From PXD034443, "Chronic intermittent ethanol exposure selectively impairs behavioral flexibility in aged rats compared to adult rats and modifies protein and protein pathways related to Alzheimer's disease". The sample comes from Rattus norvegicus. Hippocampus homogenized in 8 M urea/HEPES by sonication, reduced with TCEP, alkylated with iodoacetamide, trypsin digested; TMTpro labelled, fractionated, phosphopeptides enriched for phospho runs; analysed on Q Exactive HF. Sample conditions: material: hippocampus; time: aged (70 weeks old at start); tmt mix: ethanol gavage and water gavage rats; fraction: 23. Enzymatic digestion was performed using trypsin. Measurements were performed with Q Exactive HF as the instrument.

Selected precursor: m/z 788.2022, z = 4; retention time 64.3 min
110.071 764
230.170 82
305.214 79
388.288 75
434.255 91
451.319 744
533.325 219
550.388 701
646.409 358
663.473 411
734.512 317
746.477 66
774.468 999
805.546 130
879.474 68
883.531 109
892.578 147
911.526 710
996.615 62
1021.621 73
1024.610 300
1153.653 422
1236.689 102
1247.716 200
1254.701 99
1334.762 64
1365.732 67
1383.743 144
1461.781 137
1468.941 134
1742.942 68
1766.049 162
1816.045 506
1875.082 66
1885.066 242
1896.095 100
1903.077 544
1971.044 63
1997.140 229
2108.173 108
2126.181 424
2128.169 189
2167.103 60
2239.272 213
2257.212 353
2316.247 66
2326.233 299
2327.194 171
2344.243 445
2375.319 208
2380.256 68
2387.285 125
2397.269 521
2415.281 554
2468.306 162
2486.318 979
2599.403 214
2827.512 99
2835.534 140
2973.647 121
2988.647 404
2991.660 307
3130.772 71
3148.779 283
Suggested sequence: (tmtpro)-EVLQHLETEK(tmtpro)SPEESAALVK(tmtpro) - firm
Elemental formula: C121[13C]21H236N28[15N]6O44 | Error: -0.1 ppm | Matched intensity: 59% | Backbone bonds with an ion: 18 of 19 | Protein: Geranylgeranyl transferase type-2 subunit alpha (Rabggta, Q08602) | Residues whose order the peaks leave open: P12-E13
Assigned peaks: 110.07 imm(H), 305.21 whole tag, 434.26 b1, 451.32 y1, 533.33 b2, 550.39 y2, 646.41 b3, 663.47 y3, 734.51 y4, 746.48 a4, 774.47 b4, 805.55 y5, 883.53 a5, 892.58 y6, 911.53 b5, 996.62 a6, 1021.62 y7, 1024.61 b6, 1153.65 b7, 1236.69 b8-H2O, 1247.72 y9, 1254.70 b8, 1365.73 b9-H2O, 1383.74 b9, 1816.05 b10, 1875.08 a11, 1885.07 b11-H2O, 1896.10 y12, 1903.08 b11, 1997.14 y13, 2108.17 y14-H2O, 2126.18 y14, 2239.27 y15